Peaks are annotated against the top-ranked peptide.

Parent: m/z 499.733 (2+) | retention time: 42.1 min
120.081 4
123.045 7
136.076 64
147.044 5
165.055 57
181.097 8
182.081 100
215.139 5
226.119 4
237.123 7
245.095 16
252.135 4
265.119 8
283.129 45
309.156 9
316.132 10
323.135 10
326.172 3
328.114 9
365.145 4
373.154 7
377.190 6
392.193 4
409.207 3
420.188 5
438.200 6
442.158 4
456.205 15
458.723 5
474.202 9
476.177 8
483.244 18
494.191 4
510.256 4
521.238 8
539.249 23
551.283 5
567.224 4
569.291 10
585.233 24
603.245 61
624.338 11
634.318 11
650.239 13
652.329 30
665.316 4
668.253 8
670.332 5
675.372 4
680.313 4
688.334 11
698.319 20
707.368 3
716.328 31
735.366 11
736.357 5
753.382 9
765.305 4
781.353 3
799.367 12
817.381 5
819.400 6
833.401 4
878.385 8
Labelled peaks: 182.081: y1, 283.129: y2, 245.095: b2, 316.132: b3, 373.154: b4, 474.202: b5, 603.245: b6, 716.328: b7, 817.381: b8, 265.119: y2-H2O, 665.316: y6-H2O, 736.357: y7-H2O, 833.401: y8-H2O, 181.097: b2-CH4SO, 252.135: b3-CH4SO, 309.156: b4-CH4SO, 539.249: b6-CH4SO, 585.233: b6-H2O, 652.329: b7-CH4SO, 698.319: b7-H2O, 753.382: b8-CH4SO, 799.367: b8-H2O, 688.334: a7, 215.139: LT internal, 226.119: PAG internal, 569.291: PAGTEL internal, 136.076: immonium Y
Possible peptides:
  M[+15.9949]PAGTELTY: 99%
Modified residues: oxidation on M1
Theoretical neutral mass: 997.4426 Da
Bond coverage: 7 of 8
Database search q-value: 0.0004
From protein: Histone-lysine N-methyltransferase ASH1L (ASH1L, Q9NR48)
Order not fixed by the main ion series: M1-P2

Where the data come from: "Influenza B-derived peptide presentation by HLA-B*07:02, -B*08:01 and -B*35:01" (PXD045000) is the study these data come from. The sample comes from Homo sapiens. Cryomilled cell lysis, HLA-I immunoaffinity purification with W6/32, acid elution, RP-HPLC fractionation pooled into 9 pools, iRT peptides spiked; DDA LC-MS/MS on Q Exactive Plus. Measurement was carried out with no protease digestion.